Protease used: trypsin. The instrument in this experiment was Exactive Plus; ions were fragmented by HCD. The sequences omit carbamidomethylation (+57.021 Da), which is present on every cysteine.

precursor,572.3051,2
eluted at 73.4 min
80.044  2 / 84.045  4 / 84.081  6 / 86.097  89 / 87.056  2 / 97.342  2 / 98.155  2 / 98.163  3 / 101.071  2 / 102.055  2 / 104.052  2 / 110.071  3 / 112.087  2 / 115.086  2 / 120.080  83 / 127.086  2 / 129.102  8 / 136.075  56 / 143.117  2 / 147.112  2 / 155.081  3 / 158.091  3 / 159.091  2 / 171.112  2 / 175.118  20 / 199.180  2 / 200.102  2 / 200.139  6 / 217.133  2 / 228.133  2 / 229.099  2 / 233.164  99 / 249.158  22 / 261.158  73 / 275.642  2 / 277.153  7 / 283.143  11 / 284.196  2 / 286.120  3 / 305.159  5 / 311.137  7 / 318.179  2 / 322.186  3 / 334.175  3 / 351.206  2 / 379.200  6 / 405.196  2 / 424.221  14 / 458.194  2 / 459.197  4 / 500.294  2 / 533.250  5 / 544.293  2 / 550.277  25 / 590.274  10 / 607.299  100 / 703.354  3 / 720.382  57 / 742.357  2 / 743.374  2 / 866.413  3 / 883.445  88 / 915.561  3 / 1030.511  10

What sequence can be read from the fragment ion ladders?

The neutral mass is 1142.596 Da for the 2+ precursor at m/z 572.3051.

y series read C-terminus first; origin at water plus a proton (19.018):
y1 175.118: +156.100 = R
y2 322.186: +147.068 = F
y4 550.277: +228.091 = possibly M + P, or N + N (order not shown)
y5 607.299: +57.022 = G
y6 720.382: +113.083 = L/I
y7 883.445: +163.063 = Y
y8 1030.511: +147.066 = F
From: last y ion; to: whole peptide (MH+); difference: 113.09 = L/I

b series from the N-terminal end, starting value H+ (1.007):
b2 261.158: +260.151 = possibly F + L/I (order not shown)
b3 424.221: +163.063 = Y

What the steps support is LFYLG[228.091]FR; they leave the rest open. L is written for L/I.

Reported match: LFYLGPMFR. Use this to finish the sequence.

228.091: PM, 228.093 by calculation
Calculated mass 1142.595 Da; observed 1142.596 Da.

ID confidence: 99%
Ion assignments:
m/z 86.097: imm(L/I)
m/z 104.052: imm(M)
m/z 112.087: imm(R-NH3)
m/z 120.080: imm(F)
m/z 127.086: int. GP-CO
m/z 136.075: imm(Y)
m/z 143.117: int. LG-CO
m/z 155.081: int. GP
m/z 158.091: y1-NH3
m/z 171.112: int. LG
m/z 175.118: y1
m/z 229.099: int. PM
m/z 233.164: a2
m/z 249.158: int. YL-CO
m/z 261.158: b2
m/z 275.642: y4²⁺
m/z 277.153: int. YL
m/z 283.143: int. FY-CO
m/z 286.120: int. GPM
m/z 305.159: y2-NH3
m/z 311.137: int. FY
m/z 322.186: y2
m/z 334.175: int. YLG
m/z 424.221: b3
m/z 533.250: y4-NH3
m/z 550.277: y4
m/z 590.274: y5-NH3
m/z 607.299: y5
m/z 703.354: y6-NH3
m/z 720.382: y6
m/z 866.413: y7-NH3
m/z 883.445: y7
m/z 1030.511: y8